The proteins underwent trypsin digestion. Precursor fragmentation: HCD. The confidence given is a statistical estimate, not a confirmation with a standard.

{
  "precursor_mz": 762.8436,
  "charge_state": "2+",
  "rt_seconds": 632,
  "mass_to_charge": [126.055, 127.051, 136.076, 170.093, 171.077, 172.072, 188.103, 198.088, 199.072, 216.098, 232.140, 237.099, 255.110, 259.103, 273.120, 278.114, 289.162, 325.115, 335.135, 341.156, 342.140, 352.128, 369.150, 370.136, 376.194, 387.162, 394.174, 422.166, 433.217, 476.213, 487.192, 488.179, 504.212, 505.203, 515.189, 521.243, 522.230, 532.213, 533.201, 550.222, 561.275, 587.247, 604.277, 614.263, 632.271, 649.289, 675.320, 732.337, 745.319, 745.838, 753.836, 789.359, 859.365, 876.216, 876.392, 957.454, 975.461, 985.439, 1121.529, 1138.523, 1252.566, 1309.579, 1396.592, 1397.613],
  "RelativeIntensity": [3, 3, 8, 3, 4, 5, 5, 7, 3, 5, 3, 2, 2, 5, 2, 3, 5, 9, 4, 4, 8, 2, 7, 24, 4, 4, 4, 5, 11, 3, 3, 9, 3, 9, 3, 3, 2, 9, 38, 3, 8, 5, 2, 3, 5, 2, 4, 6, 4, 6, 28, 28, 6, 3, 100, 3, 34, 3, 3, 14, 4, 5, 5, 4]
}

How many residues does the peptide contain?
The peptide has 17 residues.

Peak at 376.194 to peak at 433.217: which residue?
Measured gap 57.023 versus residue mass 57.021: a match to glycine (G).

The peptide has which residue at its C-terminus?
Arginine (R)

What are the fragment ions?
y2 +GR 232.140 | y3 +G 289.162 | y4 +S 376.194 | y5 +G 433.217 | y7 +GA 561.275 | y8 +N 675.320 | y9 +G 732.337 | y10 +G 789.359 | y11 +S 876.392 | y12 +V 975.461 | y13 +Y 1138.523 | y14 +N 1252.566 | y15 +G 1309.579 | b2 +QS 216.098 | b3 +G 273.120 | b4 +N 387.162 | b5 +Y 550.222 | b6 +V 649.289 | y11-NH3 859.365 | y12-H2O 957.454 | b2-H2O 198.088 | b2-NH3 199.072 | b3-H2O 255.110 | b4-H2O 369.150 | b4-NH3 370.136 | b5-H2O 532.213 | b5-NH3 533.201 | b6-NH3 632.271 | a2 188.103 | a5 522.230 | precursor-H2O++ 753.836 | internal GN 172.072 | internal SGN 259.103 | internal NY 278.114 | internal GNY 335.135 | internal SGNY 422.166 | immonium Y 136.076

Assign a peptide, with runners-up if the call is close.
QSGNYVSGGNGAGSGGR 99%

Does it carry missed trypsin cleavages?
It has none.